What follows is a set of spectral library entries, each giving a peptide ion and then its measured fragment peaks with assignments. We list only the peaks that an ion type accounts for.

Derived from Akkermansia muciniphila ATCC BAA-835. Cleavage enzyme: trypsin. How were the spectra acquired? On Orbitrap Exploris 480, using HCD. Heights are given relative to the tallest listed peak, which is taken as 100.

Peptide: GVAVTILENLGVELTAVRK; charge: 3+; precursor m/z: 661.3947
102.055	7% Imm-E
129.102	100% a2
129.114	7% Imm-R
143.118	23% VA-28 internal
147.113	7% y1
157.097	44% b2
171.113	16% VA internal
183.113	10% VT-18 internal
187.144	19% TI-28 internal
197.129	6% TI-18 internal
201.124	11% VT internal
215.139	25% TI internal
228.134	74% b3
243.135	10% LE internal
254.151	7% AVT-18 internal
272.163	9% AVT internal
299.209	13% a4
327.204	9% b4
328.223	7% TIL internal
357.180	10% LEN internal
428.255	8% b5
473.324	10% y4
574.374	13% y5
600.361	13% y11^2
655.872	8% y12-18^2
664.881	24% y12^2
687.454	16% y6
721.421	55% y13^2
769.452	10% y14-17^2
777.969	29% y14^2
816.497	30% y7
828.489	64% y15^2
878.030	10% y16^2
913.535	18% y17^2
915.567	15% y8
972.583	70% y9
1085.676	14% y10
1199.714	22% y11
1328.770	16% y12
1441.844	11% y13
ID confidence: 0.99

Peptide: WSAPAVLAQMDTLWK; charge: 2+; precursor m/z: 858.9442
101.071	14% Imm-Q
104.053	12% Imm-M
129.102	100% y1-18
147.113	14% y1
159.092	74% Imm-W
240.135	17% APA internal
256.107	25% b2-18
268.165	40% PAV internal
274.119	14% b2
327.144	32% b3-18
333.191	12% y2
381.252	13% PAVL internal
452.289	11% PAVLA internal
547.325	10% y4
662.351	8% y5
713.382	10% y13-18^2
921.454	14% y7
992.500	29% y8
1105.574	30% y9
1372.728	13% y12
ID confidence: 0.99

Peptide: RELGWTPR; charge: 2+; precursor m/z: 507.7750
112.087	21% Imm-R-17
157.109	11% y1-18
158.093	15% y1-17
175.119	86% y1
255.145	41% y2-17
272.174	12% y2
498.777	21% precursor-18^2
499.270	100% precursor-17^2
616.318	15% y5
642.336	16% b5
715.389	17% a6
729.407	25% y6
743.385	49% b6
858.456	38% y7
ID confidence: 0.90

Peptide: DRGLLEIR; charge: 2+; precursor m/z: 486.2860
102.055	17% Imm-E
158.092	9% y1-17
175.119	45% y1
255.110	8% b2-17
271.177	7% y2-17
288.203	76% y2
312.131	8% b3-17
417.247	6% y3
420.258	10% y7-17^2
428.772	100% y7^2
477.769	19% precursor-17^2
530.330	13% y4
555.324	12% b5
656.370	14% a6
684.367	84% b6
700.437	34% y6
797.453	12% b7
ID confidence: 0.99